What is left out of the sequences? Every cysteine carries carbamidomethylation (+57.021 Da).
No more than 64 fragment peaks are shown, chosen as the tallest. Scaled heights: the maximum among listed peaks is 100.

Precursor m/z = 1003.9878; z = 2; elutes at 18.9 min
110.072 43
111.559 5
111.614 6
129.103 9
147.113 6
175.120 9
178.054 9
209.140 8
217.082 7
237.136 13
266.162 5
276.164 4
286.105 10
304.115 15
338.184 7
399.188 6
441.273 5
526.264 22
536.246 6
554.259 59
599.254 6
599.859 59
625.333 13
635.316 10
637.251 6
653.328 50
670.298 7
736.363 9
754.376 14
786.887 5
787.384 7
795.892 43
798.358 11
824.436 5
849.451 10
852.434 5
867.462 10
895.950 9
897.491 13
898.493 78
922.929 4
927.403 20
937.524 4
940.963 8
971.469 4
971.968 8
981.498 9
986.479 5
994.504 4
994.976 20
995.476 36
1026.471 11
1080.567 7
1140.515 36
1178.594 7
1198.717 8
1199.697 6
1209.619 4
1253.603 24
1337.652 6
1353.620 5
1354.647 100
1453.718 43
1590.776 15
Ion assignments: 175.12 = y1 +R, 276.16 = y2 +T, 670.30 = y5 +ACY, 798.36 = y6 +Q, 927.40 = y7 +E, 1026.47 = y8 +V, 1140.52 = y9 +N, 1253.60 = y10 +L, 1354.65 = y11 +T, 1453.72 = y12 +V, 1590.78 = y13 +H, 795.89 = y13 2+, 852.43 = y14 2+ +I, 895.95 = y15 2+ +S, 217.08 = b2 +SE, 304.12 = b3 +S, 554.26 = b5 +IH, 653.33 = b6 +V, 754.38 = b7 +T, 867.46 = b8 +L, 981.50 = b9 +N, 1080.57 = b10 +V, 1209.62 = b11 +E, 786.89 = y13-H2O 2+, 787.38 = y13-NH3 2+, 286.11 = b3-H2O, 399.19 = b4-H2O, 536.25 = b5-H2O, 635.32 = b6-H2O, 736.36 = b7-H2O, 849.45 = b8-H2O, 526.26 = a5, 625.33 = a6, 994.98 = parent-H2O 2+, 995.48 = parent-NH3 2+, 209.14 = HV-CO internal, 237.14 = HV internal, 338.18 = SIH internal, 110.07 = imm(H)
Top hit: SESIHVTLNVEQACYTR
Assignment confidence: very strong, 99%
Chemical formula: C84H135N25O30S
Mass error: +4.1 ppm
Share of listed intensity explained: 72%
Protein: Unconventional myosin-Ie (Myo1e, E9Q634)
Species: Mus musculus
Residues the ladder does not order: S1-E2, A13-Y15

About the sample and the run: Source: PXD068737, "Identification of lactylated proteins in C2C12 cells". The sample originates from Mus musculus. Recorded for this sample: strain: C2C12; material: cells; treatment: lactate; dose: 50 mM; extract: anti-lactyl-lysine immunoprecipitation. Digestion protease: trypsin. The instrument was Orbitrap Exploris 480, and the fragmentation method was HCD.